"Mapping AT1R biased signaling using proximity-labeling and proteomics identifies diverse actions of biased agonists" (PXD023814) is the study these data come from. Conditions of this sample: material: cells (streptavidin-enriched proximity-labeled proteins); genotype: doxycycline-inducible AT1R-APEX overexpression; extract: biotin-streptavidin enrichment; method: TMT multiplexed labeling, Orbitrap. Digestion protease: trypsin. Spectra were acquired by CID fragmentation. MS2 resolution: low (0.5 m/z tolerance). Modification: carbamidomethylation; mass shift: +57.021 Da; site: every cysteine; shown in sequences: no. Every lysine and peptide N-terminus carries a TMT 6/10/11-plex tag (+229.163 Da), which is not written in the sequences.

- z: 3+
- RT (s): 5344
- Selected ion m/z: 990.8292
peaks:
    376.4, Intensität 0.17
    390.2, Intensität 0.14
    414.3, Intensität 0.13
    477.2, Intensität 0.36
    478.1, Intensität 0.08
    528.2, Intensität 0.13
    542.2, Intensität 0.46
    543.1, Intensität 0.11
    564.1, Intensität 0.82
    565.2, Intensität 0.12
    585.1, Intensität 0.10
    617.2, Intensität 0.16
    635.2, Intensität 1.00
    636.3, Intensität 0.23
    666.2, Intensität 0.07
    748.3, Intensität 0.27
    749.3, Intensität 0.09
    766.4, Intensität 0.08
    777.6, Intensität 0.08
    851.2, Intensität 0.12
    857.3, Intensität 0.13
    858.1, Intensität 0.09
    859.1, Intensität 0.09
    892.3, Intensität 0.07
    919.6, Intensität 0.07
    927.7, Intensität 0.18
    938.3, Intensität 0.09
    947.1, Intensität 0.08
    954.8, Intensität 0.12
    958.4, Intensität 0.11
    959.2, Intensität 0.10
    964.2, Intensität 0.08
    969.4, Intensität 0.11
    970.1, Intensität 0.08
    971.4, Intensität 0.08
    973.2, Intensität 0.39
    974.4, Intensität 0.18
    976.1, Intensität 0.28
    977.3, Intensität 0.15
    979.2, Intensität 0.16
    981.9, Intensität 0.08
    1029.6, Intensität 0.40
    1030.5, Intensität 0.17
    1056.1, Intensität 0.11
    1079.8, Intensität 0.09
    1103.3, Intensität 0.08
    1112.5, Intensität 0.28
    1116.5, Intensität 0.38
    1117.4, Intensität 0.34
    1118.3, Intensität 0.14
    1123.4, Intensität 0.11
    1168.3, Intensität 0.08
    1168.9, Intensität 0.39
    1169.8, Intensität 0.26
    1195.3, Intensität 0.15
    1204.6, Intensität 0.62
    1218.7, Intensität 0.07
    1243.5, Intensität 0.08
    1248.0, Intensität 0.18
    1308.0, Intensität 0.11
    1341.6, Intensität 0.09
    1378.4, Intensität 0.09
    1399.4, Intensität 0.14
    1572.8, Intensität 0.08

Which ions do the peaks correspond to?
mz,ion
390.2,y3
414.3,b2
477.2,y4
478.1,y4 13C
542.2,b3
543.1,b3 13C
564.1,y5
565.2,y5 13C
617.2,y6-H2O
635.2,y6
636.3,y6 13C
748.3,y7
749.3,y7 13C
777.6,b13-H2O++
851.2,b14++
857.3,b6
858.1,b6 13C
927.7,y16++
958.4,b7 or y9-H2O
971.4,y17++
1029.6,b8
1030.5,b8 13C
1112.5,b18++
1116.5,b9
1123.4,y10 or y20++
1168.9,b19++
1204.6,b20++
1248.0,b21++
1341.6,b11

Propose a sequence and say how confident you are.
IAQPSMTASPQTEEFFDLIASSQSR
Match confidence: 99%
Lower-ranked matches: -